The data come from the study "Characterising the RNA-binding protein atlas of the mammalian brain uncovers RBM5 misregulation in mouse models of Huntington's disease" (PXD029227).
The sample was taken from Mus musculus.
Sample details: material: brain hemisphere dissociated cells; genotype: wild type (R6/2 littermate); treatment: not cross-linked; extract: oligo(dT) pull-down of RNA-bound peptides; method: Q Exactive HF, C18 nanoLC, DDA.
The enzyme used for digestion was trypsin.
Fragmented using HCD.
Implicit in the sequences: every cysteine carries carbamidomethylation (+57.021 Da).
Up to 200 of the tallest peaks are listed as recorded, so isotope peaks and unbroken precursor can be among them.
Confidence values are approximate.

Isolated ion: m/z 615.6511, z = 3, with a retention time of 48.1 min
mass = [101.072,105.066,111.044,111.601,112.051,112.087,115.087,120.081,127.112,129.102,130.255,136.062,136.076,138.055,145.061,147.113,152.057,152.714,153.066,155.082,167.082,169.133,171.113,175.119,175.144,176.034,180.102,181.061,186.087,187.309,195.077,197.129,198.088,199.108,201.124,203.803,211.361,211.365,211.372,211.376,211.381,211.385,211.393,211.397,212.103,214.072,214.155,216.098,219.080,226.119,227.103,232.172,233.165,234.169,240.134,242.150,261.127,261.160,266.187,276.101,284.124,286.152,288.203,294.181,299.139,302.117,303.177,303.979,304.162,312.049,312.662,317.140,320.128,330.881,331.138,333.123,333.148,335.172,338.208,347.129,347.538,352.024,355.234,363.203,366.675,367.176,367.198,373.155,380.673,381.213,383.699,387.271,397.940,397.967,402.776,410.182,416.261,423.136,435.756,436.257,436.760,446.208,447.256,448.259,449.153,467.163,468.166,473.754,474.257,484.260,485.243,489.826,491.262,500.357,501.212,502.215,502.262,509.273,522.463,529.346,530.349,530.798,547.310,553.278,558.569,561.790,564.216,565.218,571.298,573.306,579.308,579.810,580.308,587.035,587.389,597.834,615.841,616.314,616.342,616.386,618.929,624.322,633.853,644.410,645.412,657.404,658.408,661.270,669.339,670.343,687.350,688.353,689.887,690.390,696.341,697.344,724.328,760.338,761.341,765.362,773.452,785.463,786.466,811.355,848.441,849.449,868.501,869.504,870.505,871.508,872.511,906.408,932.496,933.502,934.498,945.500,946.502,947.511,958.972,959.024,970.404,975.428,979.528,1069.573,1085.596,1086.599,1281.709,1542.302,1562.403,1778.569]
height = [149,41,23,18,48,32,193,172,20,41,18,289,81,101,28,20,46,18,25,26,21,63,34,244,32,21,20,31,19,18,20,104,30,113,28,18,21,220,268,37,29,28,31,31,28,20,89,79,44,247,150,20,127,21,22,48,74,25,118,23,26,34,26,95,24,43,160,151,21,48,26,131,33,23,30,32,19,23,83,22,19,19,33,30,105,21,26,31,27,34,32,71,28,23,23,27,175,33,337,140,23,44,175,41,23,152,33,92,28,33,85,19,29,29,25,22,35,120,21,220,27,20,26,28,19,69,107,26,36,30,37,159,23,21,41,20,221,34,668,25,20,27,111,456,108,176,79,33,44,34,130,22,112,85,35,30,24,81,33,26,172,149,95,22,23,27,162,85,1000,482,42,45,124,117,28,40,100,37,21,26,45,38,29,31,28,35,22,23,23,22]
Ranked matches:
#1 AM[+15.9949]TM[+15.9949]PPVSQPEGSIVLR: 99%
Precursor error: +7.7 ppm | Share of listed intensity explained: 33% | Backbone bonds with an ion: 14 of 16 | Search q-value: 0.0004 | Order not shown by the fragments: A1-M2, S8-Q9
Marked peaks: 101.07: imm. Q | 112.09: imm. R-NH3 | 155.08: b2-CH4SO | 175.12: y1 | 219.08: b2 | 284.12: internal PEG | 288.20: y2 | 294.18: internal PPV | 302.12: b3-H2O | 320.13: b3 | 381.21: internal PPVS | 387.27: y3 | 435.76: y8++ | 436.26: y8++ iso1 | 436.76: y8++ iso2 | 449.15: b4-H2O | 467.16: b4 | 468.17: b4 iso1 | 500.36: y4 | 509.27: y14+++ | 564.22: b5 | 565.22: b5 iso1 | 587.39: y5 | 644.41: y6 | 645.41: y6 iso1 | 661.27: b6 | 689.89: y13++ | 690.39: y13++ iso1 | 696.34: b7-CH4SO | 697.34: b7-CH4SO iso1 | 760.34: b7 | 761.34: b7 iso1 | 773.45: y7 | 870.51: y8 | 871.51: y8 iso1 | 872.51: y8 iso2 | 975.43: b9 | 1085.60: y10 | 1086.60: y10 iso1 | 1281.71: y12